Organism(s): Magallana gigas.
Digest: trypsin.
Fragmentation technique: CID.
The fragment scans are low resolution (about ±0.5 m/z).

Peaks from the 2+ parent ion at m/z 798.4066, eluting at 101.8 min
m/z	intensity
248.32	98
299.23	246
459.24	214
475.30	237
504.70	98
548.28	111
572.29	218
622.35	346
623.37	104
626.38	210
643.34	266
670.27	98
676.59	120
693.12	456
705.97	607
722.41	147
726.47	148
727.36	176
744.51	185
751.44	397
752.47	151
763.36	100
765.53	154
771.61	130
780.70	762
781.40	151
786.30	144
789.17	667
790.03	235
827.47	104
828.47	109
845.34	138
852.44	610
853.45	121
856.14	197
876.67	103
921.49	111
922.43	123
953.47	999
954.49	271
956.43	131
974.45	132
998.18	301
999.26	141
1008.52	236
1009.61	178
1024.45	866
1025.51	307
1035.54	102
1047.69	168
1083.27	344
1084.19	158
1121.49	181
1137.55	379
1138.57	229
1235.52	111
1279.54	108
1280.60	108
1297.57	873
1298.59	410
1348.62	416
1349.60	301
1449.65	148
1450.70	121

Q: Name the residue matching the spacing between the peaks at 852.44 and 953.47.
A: It works out to 101.03, which fits threonine (T) (residue mass 101.05).

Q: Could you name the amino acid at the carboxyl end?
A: That is lysine (K).

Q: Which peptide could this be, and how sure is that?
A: NAIC(cam)LATTEFNITK, probability 99%

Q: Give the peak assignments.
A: {"b3": 299.23, "b4": 459.24, "y4": 475.30, "b5": 572.29, "y5": 622.35, "y5 M+1": 623.37, "b6-NH3": 626.38, "b6": 643.34, "y12 2+": 705.97, "b7-NH3": 727.36, "b7": 744.51, "y6": 751.44, "y6 M+1": 752.47, "parent-H2O 2+": 789.17, "b8-H2O": 827.47, "b8-NH3": 828.47, "b8": 845.34, "y7": 852.44, "y7 M+1": 853.45, "y8": 953.47, "y8 M+1": 954.49, "b9-H2O": 956.43, "b9": 974.45, "y9": 1024.45, "y9 M+1": 1025.51, "b10": 1121.49, "y10": 1137.55, "y10 M+1": 1138.57, "b11": 1235.52, "y11": 1297.57, "y11 M+1": 1298.59, "b12": 1348.62, "b12 M+1": 1349.60, "b13": 1449.65, "b13 M+1": 1450.70}